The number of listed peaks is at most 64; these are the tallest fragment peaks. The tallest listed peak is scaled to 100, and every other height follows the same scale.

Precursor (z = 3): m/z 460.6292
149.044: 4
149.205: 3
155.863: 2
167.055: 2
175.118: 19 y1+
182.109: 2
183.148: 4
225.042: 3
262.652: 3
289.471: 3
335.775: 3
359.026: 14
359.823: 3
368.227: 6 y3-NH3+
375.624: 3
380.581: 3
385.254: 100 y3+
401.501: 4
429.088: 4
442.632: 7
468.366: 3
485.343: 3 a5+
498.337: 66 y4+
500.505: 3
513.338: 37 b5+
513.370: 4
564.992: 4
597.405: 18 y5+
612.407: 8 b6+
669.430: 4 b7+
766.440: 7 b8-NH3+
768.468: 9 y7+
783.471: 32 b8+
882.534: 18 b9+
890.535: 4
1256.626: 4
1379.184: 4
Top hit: KATLVVGNVLPLR (0.99)
Modified residues: none
Molecular formula: C63H114N18O16
Monoisotopic mass: 1378.8660 Da
Error: -0.2 ppm
Explained intensity: 78%
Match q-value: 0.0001
Precursor neutral mass: 1378.866 Da

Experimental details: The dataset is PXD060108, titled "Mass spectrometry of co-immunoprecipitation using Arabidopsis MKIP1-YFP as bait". Sample from Arabidopsis thaliana. Sample details: strain: Col-0; extract: anti-YFP co-immunoprecipitate. The protein sample was treated with trypsin for digestion. Instrument = Q Exactive. Fragments with a clear isotope pattern were recalculated as singly charged ions.